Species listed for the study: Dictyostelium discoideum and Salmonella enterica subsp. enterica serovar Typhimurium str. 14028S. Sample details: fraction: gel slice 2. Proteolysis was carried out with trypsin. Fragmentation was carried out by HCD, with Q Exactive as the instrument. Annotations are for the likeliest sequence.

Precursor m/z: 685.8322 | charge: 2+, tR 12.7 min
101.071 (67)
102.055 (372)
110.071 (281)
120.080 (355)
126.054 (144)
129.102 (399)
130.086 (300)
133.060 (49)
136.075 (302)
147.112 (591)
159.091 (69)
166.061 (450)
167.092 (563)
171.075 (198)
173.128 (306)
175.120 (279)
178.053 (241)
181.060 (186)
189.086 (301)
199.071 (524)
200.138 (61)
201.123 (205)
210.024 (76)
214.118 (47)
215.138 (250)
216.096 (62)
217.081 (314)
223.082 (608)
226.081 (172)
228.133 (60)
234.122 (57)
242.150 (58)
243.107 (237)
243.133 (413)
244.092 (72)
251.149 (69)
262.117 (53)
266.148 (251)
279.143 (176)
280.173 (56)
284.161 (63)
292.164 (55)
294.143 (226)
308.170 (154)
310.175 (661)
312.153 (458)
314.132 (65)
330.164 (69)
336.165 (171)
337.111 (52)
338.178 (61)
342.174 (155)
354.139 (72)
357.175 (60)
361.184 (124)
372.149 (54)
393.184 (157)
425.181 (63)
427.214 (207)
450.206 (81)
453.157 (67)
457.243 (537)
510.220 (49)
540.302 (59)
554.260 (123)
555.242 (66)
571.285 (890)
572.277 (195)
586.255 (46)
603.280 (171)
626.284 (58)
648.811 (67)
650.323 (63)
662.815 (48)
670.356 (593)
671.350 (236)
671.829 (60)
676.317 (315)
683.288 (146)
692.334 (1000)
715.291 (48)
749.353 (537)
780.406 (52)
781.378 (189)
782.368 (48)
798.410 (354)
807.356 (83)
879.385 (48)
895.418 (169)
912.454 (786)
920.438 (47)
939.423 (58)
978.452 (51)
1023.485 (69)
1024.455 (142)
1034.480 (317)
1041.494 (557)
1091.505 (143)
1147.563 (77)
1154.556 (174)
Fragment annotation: y1 +K 147.112, y2 +Y 310.175, y3 +F 457.243, y4 +N 571.285, y5 +V 670.356, y6 +Q 798.410, y7 +N 912.454, y8 +E 1041.494, b2 +ES 217.081, b3 +L 330.164, y1-H2O 129.102, y1-NH3 130.086, y2-H2O 292.164, y4-NH3 554.260, y6-NH3 781.378, y8-H2O 1023.485, b2-H2O 199.071, b3-H2O 312.153, b5-H2O 555.242, b7-H2O 782.368, a1 102.055, a2 189.086, internal SL-CO 173.128, internal QV-CO 200.138, internal SL 201.123, internal VN 214.118, internal LE-CO 215.138, internal EN-CO 216.096, internal EN-H2O 226.081, internal QV 228.133, internal NF-CO 234.122, internal NQ 243.107, internal LE 243.133, internal EN 244.092, internal NF 262.117, internal NQV 342.174, internal ENQ-H2O 354.139, internal LEN 357.175, internal VNF 361.184, internal ENQ 372.149, internal NFY 425.181, imm(Q) 101.071, imm(F) 120.080, imm(Y) 136.075
Peptide candidates:
1. ESLENQVNFYK (0.99)
Mods: none; Monoisotopic mass: 1369.6514 Da; Matched intensity: 55%; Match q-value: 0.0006; Taxon: Dictyostelium discoideum; Stretches of unproven order: E1-S2